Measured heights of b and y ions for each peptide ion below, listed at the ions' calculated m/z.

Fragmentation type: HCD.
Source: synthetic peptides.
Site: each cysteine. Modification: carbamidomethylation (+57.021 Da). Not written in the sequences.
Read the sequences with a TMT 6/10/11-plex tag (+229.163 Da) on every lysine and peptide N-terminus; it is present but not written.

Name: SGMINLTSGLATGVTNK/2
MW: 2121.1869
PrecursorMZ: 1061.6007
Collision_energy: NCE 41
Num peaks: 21
317.202 28 b1
374.224 73 b2
376.276 30 y1
490.319 18 y2
505.264 100 b3
591.366 25 y3
618.348 37 b4
690.435 4 y4
732.391 72 b5
747.456 10 y5
845.475 18 b6
848.504 7 y6
903.503 1 y16 2+
919.541 6 y7
946.523 10 b7
1033.555 5 b8
1089.646 1 y9
1090.576 10 b9
1176.679 3 y10
1203.661 4 b10
1274.698 2 b11

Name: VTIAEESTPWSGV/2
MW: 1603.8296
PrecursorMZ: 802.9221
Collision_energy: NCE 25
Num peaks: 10
118.086 3 y1
262.140 8 y3
545.272 86 y5
614.407 6 b4
646.320 4 y6
743.450 12 b5
872.493 17 b6
959.525 15 b7
1060.572 100 b8
1343.704 7 b10

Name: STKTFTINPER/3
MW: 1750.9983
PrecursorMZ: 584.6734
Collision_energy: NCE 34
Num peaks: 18
175.119 74 y1
317.202 5 b1
388.258 8 b3 2+
401.214 10 y3
418.250 3 b2
438.781 13 b4 2+
512.316 16 b5 2+
515.257 8 y4
562.839 47 b6 2+
619.381 33 b7 2+
667.885 10 y9 2+
676.403 100 b8 2+
718.409 11 y10 2+
724.929 6 b9 2+
729.389 10 y6
789.451 49 b10 2+
876.457 6 y7
977.505 5 y8

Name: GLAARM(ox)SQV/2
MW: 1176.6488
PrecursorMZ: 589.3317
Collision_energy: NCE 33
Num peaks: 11
246.145 22 y2
287.192 29 b1
349.729 49 b5 2+
400.276 41 b2
423.247 27 b6 2+
466.763 24 b7 2+
471.313 44 b3
530.792 100 b8 2+
542.350 41 b4
698.451 20 b5
778.388 17 y7

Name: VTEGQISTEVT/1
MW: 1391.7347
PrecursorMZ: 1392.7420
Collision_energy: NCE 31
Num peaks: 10
329.239 20 b1
430.286 12 b2
559.329 27 b3
616.350 18 b4
744.409 100 b5
857.493 59 b6
944.525 34 b7
1045.573 18 b8
1174.615 64 b9
1273.684 35 b10

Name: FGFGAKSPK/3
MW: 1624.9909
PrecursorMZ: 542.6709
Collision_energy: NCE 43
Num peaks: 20
237.168 2 y2 2+
376.276 40 y1
377.239 38 b1
434.260 31 b2
459.313 8 y4 2+
473.328 100 y2
494.831 7 y5 2+
523.342 17 y6 2+
533.826 16 b6 2+
560.361 39 y3
577.342 13 b7 2+
581.328 16 b3
596.876 9 y7 2+
625.387 31 y8 2+
638.350 18 b4
709.387 16 b5
917.618 2 y4
1045.677 2 y6
1066.645 1 b6
1153.677 1 b7

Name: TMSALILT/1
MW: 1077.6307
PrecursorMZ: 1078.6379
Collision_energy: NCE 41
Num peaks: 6
331.218 39 b1
462.258 35 b2
549.290 99 b3
620.328 100 b4
733.412 41 b5
846.496 4 b6

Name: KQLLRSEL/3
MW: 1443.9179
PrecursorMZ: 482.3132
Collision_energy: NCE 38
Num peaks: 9
132.102 73 y1
294.218 25 b1 2+
358.247 55 b2 2+
414.789 100 b3 2+
471.331 76 b4 2+
504.278 21 y4
617.362 37 y5
730.446 18 y6
858.504 21 y7

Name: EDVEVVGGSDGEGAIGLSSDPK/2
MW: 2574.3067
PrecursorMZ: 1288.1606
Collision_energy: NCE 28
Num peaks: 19
376.276 2 y1
473.328 100 y2
474.240 5 b2
573.308 3 b3
702.351 6 b4
762.419 6 y5
801.419 11 b5
900.488 15 b6
932.525 9 y7
957.509 4 b7
1045.609 2 y8
1116.646 3 y9
1173.668 4 y10
1216.589 14 b10
1359.732 11 y12
1402.654 3 b12
1530.712 3 b14
1643.796 3 b15
1675.834 4 y16

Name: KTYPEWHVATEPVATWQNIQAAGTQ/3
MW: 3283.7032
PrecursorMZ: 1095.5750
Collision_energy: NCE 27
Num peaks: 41
147.076 42 y1
248.124 32 y2
294.218 1 b1 2+
305.146 21 y3
344.742 1 b2 2+
376.183 27 y4
426.273 5 b3 2+
447.220 40 y5
539.321 9 b5 2+
575.278 42 y6
587.428 5 b1
632.361 8 b6 2+
688.362 7 y7
688.476 3 b2
700.890 38 b7 2+
750.424 50 b8 2+
785.943 31 b9 2+
802.405 6 y8
836.467 18 b10 2+
900.988 100 b11 2+
930.464 5 y9
949.514 7 b12 2+
999.048 43 b13 2+
1034.567 41 b14 2+
1077.635 9 b5
1085.091 26 b15 2+
1116.543 6 y10
1178.130 13 b16 2+
1217.591 3 y11
1242.160 21 b17 2+
1263.714 4 b6
1299.181 22 b18 2+
1355.723 25 b19 2+
1400.773 2 b7
1419.753 16 b20 2+
1455.271 9 b21 2+
1484.749 3 y14
1490.790 5 b22 2+
1499.841 3 b8
1519.300 3 b23 2+
1800.969 2 b11

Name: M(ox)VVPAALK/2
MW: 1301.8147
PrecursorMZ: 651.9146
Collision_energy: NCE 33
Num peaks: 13
364.747 1 y5 2+
376.276 22 y1
377.206 18 b1
476.274 22 b2
489.360 10 y2
560.397 8 y3
575.342 41 b3
631.434 4 y4
728.487 100 y5
743.432 2 b5
814.469 3 b6
827.555 16 y6
926.624 11 y7

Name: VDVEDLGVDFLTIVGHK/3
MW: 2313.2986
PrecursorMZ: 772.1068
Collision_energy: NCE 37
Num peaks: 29
257.171 20 y2 2+
285.682 20 y3 2+
329.239 5 b1
335.216 17 y4 2+
376.276 49 y1
391.758 5 y5 2+
442.282 8 y6 2+
444.266 13 b2
498.824 3 y7 2+
513.335 35 y2
543.334 9 b3
570.356 100 y3
572.358 5 y8 2+
669.424 71 y4
672.377 14 b4
679.406 1 y10 2+
782.509 26 y5
787.404 63 b5
883.556 37 y6
900.488 35 b6
957.509 62 b7
996.640 9 y7
1056.578 22 b8
1143.709 4 y8
1171.604 68 b9
1258.736 4 y9
1318.673 17 b10
1431.757 5 b11
1532.805 2 b12